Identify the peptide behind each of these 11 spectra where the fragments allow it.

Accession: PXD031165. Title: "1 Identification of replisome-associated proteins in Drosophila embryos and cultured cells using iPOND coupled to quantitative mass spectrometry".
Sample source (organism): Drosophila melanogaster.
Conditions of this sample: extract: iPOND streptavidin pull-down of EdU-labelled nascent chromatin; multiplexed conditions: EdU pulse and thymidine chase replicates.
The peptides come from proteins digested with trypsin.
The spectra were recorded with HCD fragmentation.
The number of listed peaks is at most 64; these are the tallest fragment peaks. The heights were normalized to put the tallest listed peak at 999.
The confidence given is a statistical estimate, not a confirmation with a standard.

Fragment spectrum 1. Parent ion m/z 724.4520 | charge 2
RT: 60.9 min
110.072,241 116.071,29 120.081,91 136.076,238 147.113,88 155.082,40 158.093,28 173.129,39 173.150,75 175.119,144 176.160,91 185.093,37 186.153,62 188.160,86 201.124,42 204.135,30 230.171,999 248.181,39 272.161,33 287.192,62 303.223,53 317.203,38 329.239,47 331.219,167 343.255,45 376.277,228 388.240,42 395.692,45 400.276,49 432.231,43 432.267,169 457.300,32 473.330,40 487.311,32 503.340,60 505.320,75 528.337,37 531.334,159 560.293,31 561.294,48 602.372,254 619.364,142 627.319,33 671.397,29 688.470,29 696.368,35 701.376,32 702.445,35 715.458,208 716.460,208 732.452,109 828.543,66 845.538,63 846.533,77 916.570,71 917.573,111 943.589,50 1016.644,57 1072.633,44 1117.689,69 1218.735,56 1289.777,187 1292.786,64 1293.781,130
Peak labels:
mz,ion
376.277,y1
505.320,y2
619.364,y3
732.452,y4
845.538,y5
916.570,y6
331.219,b1
432.267,b2
531.334,b3
602.372,b4
715.458,b5
828.543,b6
487.311,y2-H2O
303.223,a1
503.340,a3
272.161,int. TVA
230.171,intact tag
716.460,b5 M+1
917.573,y6 M+1
Putative peptide: [+229.1629]-TTVALINEK[+229.1629] with an M+1 precursor (confidence 99%)
Source protein: Protein NipSnap (Nipsnap, Q9VXK0) | Protein positions: 81-89

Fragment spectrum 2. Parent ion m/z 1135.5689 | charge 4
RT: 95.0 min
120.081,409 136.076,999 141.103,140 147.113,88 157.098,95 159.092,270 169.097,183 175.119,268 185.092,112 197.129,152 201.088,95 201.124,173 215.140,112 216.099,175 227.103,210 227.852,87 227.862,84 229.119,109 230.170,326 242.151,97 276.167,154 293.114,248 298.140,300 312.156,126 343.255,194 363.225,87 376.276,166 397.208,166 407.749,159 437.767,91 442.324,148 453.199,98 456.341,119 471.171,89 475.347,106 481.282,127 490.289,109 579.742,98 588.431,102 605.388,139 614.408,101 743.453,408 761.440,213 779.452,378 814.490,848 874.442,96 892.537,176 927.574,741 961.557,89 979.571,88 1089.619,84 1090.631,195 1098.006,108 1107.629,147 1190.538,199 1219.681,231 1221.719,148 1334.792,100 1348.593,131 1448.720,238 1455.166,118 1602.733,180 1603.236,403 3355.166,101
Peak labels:
mz,ion
175.119,y1
276.167,y2
343.255,b1
442.324,b2
605.388,b3
779.452,b5
892.537,b6
979.571,b7
1107.629,b8
761.440,b5-H2O
961.557,b7-H2O
1089.619,b8-H2O
298.140,int. PAE
397.208,int. PAEV
471.171,int. PDEE
136.076,immonium Y
230.170,intact tag
1090.631,b8-H2O M+1
Putative peptide: [+229.1629]-IVYSSISQLLPAEVLAEDADELQRPDEETVMETTEETR with an M+3 precursor (confidence 55%); alternatively [+229.1629]-IVYSSISQLLPAEVLAEDADELQ[+0.9840]RPDEETVMETTEETR with an M+2 precursor (confidence 5%)

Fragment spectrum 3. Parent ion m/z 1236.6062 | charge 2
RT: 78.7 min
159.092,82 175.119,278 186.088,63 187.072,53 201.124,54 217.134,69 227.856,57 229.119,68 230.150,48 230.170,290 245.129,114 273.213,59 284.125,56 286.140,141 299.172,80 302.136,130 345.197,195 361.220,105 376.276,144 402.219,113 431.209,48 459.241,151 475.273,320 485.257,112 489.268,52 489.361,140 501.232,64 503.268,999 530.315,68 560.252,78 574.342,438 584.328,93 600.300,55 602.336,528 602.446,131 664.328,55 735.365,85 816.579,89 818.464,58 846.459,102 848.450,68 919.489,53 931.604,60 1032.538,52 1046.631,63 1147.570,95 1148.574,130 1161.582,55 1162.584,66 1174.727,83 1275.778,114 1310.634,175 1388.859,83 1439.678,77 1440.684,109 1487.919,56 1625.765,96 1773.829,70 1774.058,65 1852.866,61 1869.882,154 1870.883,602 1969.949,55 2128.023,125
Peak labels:
mz,ion
175.119,y1
361.220,y3
664.328,y6
735.365,y7
848.450,y8
919.489,y9
1147.570,y12
1310.634,y13
1439.678,y14
1625.765,y15
1869.882,y17
345.197,b1
402.219,b2
503.268,b3
602.336,b4
846.459,b6
1032.538,b7
1161.582,b8
1852.866,y17-NH3
485.257,b3-H2O
584.328,b4-H2O
475.273,a3
574.342,a4
818.464,a6
186.088,int. NA
201.124,int. TV
217.134,int. PF-CO
245.129,int. PF
299.172,int. NAI
431.209,int. PFW
560.252,int. PFWE
159.092,immonium W
230.170,intact tag
1148.574,y12 M+1
1162.584,b8 M+1
1440.684,y14 M+1
1870.883,y17 M+1
Putative peptide: [+229.1629]-DGTVPFWEYGGNAIASSESVR with an M+1 precursor (confidence 99%)
Source protein: Ergic53, isoform A (ergic53, Q9V3A8) | Protein positions: 50-70

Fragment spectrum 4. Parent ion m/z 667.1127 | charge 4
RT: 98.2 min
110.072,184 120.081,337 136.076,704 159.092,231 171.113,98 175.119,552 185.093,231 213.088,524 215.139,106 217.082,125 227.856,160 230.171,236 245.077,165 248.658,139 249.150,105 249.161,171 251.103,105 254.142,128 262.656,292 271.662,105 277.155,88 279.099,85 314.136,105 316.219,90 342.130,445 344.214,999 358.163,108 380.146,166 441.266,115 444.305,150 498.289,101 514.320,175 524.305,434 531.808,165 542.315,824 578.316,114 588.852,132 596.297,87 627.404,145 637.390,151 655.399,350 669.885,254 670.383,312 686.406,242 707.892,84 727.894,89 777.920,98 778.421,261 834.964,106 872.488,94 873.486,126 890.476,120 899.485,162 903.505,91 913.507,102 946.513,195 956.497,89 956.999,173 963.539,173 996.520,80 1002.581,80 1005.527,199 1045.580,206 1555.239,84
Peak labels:
mz,ion
175.119,y1
444.305,y3
963.539,y8
531.808,y9^2
669.885,y11^2
777.920,y13^2
956.497,y16^2
344.214,b1
441.266,b2
542.315,b3
655.399,b4
996.520,b7
946.513,y8-NH3
1045.580,y9-NH3
890.476,y15-NH3^2
524.305,b3-H2O
637.390,b4-H2O
316.219,a1
514.320,a3
627.404,a4
185.093,int. PD-CO
213.088,int. PD
215.139,int. TI
217.082,int. TD
245.077,int. DE
249.161,int. YI-CO
251.103,int. DY-CO
277.155,int. YI
279.099,int. DY
342.130,int. PDE
358.163,int. DEL
380.146,int. TDY
136.076,immonium Y
230.171,intact tag
670.383,y11^2 M+1
778.421,y13^2 M+1
956.999,y16^2 M+1
Putative peptide: [+229.1629]-NPTIPDELTDYIVGAYVELRR with an M+2 precursor (confidence 99%)
Source protein: DNA replication licensing factor Mcm7 (Mcm7, Q9XYU0) | Protein positions: 570-590

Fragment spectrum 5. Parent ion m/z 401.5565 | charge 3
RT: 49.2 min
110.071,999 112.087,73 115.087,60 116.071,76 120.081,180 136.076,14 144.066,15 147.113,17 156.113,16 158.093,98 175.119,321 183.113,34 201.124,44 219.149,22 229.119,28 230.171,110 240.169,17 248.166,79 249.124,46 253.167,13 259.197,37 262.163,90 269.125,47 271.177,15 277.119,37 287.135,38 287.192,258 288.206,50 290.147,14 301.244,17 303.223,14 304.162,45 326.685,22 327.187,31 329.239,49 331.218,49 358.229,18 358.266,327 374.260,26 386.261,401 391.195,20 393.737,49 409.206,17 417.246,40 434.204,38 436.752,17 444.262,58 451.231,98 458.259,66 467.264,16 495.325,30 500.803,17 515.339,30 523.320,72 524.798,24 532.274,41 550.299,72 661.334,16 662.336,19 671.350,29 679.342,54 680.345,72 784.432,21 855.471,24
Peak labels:
mz,ion
175.119,y1
304.162,y2
451.231,y3
550.299,y4
679.342,y5
287.192,b1
386.261,b2
523.320,b3
262.163,b3^2
326.685,b4^2
158.093,y1-NH3
287.135,y2-NH3
434.204,y3-NH3
661.334,y5-H2O
259.197,a1
358.266,a2
495.325,a3
201.124,int. EV-CO
229.119,int. EV
249.124,int. FE-CO
277.119,int. FE
110.071,immonium H
112.087,immonium R-NH3
120.081,immonium F
230.171,intact tag
327.187,b4^2 M+1
662.336,y5-H2O M+1
680.345,y5 M+1
Putative peptide: [+229.1629]-GVHEVFER with an M+1 precursor (confidence 99%)
Source protein: DNA ligase 1 (DNAlig1, Q9W1H4) | Protein positions: 377-384

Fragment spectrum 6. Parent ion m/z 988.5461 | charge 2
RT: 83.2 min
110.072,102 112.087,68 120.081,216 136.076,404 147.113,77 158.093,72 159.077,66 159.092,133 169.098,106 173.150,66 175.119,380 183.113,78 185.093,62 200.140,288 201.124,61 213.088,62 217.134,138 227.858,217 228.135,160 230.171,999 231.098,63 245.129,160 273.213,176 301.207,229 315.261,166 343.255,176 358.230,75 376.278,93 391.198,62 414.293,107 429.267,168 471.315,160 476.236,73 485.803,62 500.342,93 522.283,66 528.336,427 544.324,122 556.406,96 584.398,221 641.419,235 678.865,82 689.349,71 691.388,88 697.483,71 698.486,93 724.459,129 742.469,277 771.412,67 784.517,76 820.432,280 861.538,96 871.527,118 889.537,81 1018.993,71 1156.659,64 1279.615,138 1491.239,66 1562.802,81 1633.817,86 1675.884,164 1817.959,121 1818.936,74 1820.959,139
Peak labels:
mz,ion
175.119,y1
691.388,y6
820.432,y7
301.207,b1
414.293,b2
471.315,b3
584.398,b4
697.483,b5
784.517,b6
158.093,y1-NH3
273.213,a1
556.406,a4
112.087,immonium R-NH3
120.081,immonium F
230.171,intact tag
698.486,b5 M+1
Putative peptide: [+229.1629]-ALGLLSNAADEQLAFGR with an M+1 precursor (confidence 90%); alternatively [+229.1629]-ALGLLSN[+0.9840]AADEQLAFGR (confidence 5%)
Source protein: DNA replication licensing factor Mcm3 (Mcm3, Q9XYU1) | Protein positions: 59-75

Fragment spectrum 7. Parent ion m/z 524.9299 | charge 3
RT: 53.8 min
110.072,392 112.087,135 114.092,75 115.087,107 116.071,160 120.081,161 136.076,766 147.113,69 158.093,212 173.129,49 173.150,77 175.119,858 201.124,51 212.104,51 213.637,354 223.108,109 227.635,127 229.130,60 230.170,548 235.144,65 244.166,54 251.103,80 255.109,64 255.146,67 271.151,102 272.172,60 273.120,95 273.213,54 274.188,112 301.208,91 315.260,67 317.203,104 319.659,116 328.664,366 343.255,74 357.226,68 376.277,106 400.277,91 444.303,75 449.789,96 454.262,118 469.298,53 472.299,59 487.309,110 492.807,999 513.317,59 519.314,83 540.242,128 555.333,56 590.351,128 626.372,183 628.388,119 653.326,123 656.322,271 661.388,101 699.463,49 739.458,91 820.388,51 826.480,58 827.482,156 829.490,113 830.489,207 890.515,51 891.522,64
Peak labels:
mz,ion
175.119,y1
540.242,y4
653.326,y5
317.203,b1
454.262,b2
227.635,b2^2
271.151,b3^2
656.322,b4
328.664,b4^2
158.093,y1-NH3
273.120,y2-NH3
319.659,b4-H2O^2
110.072,immonium H
112.087,immonium R-NH3
136.076,immonium Y
230.170,intact tag
Putative peptide: [+229.1629]-SHSDYVLSYDR with an M+2 precursor (confidence 99%)
Source protein: Endonuclease (EndoG, Q7JXB9) | Protein positions: 89-99

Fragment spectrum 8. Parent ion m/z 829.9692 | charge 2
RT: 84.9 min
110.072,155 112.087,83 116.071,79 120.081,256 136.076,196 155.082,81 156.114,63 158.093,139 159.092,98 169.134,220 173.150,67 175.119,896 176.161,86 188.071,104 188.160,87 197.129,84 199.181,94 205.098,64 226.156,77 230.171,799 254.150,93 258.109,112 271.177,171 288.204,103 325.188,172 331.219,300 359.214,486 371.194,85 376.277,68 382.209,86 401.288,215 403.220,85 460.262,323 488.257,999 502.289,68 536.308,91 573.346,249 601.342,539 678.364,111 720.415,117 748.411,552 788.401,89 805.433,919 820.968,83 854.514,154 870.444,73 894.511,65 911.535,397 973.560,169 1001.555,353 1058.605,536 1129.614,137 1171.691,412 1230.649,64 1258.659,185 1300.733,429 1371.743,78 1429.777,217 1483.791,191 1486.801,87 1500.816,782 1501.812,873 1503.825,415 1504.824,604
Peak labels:
mz,ion
175.119,y1
288.204,y2
401.288,y3
854.514,y7
911.535,y8
1058.605,y9
1171.691,y10
1300.733,y11
359.214,b1
488.257,b2
601.342,b3
748.411,b4
805.433,b5
1001.555,b7
1129.614,b8
1258.659,b9
1371.743,b10
158.093,y1-NH3
271.177,y2-NH3
894.511,y8-NH3
331.219,a1
460.262,a2
573.346,a3
720.415,a4
973.560,a7
820.968,prec-H2O^2
155.082,int. GP
169.134,int. PV-CO
197.129,int. PV
205.098,int. FG
254.150,int. GPV
258.109,int. QQ[+0.9840]
325.188,int. PVQ
371.194,int. QQ[+0.9840]L
382.209,int. GPVQ
112.087,immonium R-NH3
120.081,immonium F
230.171,intact tag
Putative peptide: [+229.1629]-EEIFGPVQQ[+0.9840]LIR (confidence 95%)
Precursor error: -0.2 ppm

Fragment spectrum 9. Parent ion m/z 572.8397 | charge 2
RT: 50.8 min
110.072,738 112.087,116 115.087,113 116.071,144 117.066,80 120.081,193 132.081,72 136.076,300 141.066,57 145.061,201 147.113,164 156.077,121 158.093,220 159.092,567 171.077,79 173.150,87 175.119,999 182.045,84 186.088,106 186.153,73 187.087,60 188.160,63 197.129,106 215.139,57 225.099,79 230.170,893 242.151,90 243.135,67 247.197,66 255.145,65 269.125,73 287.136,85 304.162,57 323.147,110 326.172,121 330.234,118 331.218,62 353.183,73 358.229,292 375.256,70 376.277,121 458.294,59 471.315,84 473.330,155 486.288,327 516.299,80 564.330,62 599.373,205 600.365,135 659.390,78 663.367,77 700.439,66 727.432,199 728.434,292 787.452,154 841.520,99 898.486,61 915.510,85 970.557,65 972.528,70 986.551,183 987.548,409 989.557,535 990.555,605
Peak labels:
mz,ion
175.119,y1
304.162,y2
358.229,b1
486.288,b2
599.373,b3
727.432,b4
158.093,y1-NH3
287.136,y2-NH3
330.234,a1
458.294,a2
112.087,immonium R-NH3
230.170,intact tag
728.434,b4 M+1
Putative peptide: [+229.1629]-QQLQLER with an M+1 precursor (confidence 90%); alternatively [+229.1629]-QQLTRNR (confidence 10%)

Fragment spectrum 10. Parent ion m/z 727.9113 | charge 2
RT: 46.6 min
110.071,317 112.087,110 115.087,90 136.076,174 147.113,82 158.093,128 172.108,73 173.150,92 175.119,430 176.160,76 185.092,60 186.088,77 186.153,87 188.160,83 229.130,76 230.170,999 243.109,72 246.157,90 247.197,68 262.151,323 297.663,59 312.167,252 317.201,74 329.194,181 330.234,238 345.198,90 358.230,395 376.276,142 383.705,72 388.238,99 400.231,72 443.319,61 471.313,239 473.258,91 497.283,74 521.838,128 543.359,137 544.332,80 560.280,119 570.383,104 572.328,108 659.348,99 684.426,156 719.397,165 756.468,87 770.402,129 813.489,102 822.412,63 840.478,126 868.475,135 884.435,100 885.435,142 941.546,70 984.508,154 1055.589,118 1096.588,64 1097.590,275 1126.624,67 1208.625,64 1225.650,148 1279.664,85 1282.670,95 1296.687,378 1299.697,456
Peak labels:
mz,ion
175.119,y1
329.194,y3
400.231,y4
884.435,y9
1096.588,y11
358.230,b1
471.313,b2
570.383,b3
684.426,b4
158.093,y1-NH3
312.167,y3-NH3
330.234,a1
443.319,a2
243.109,int. NAG
112.087,immonium R-NH3
230.170,intact tag
885.435,y9 M+1
1097.590,y11 M+1
Putative peptide: [+229.1629]-QLVNAGQNAPGR with an M+1 precursor (confidence 99%)
Source protein: Telomere-associated protein RIF1 (Rif1, Q9XZ34) | Protein positions: 538-549

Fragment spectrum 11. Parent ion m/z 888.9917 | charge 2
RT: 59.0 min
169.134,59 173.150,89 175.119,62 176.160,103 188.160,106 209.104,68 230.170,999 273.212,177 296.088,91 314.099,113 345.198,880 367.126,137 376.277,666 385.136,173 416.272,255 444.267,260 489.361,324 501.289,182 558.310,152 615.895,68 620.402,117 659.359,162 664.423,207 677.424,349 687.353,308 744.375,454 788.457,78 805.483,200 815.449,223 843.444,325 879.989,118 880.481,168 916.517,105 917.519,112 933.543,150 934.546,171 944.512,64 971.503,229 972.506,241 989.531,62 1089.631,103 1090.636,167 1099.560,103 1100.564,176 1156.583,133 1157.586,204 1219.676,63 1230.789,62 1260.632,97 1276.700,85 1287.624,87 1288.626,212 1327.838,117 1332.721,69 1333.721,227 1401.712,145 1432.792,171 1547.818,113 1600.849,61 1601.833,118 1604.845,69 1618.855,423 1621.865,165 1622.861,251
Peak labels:
mz,ion
376.277,y1
489.361,y2
620.402,y3
677.424,y4
805.483,y5
933.543,y6
1089.631,y8
1332.721,y11
345.198,b1
444.267,b2
501.289,b3
558.310,b4
687.353,b5
744.375,b6
843.444,b7
971.503,b8
1099.560,b9
1156.583,b10
1287.624,b11
788.457,y5-NH3
916.517,y6-NH3
416.272,a2
659.359,a5
815.449,a7
230.170,intact tag
917.519,y6-NH3 M+1
934.546,y6 M+1
972.506,b8 M+1
1090.636,y8 M+1
1100.564,b9 M+1
1157.586,b10 M+1
1288.626,b11 M+1
1333.721,y11 M+1
Putative peptide: [+229.1629]-DVGGEGVQQGMLK[+229.1629] with an M+1 precursor (confidence 99%)
Source protein: Caseinolytic protease chaperone subunit, isoform C (ClpX, A0A0B4LID7) | Protein positions: 415-427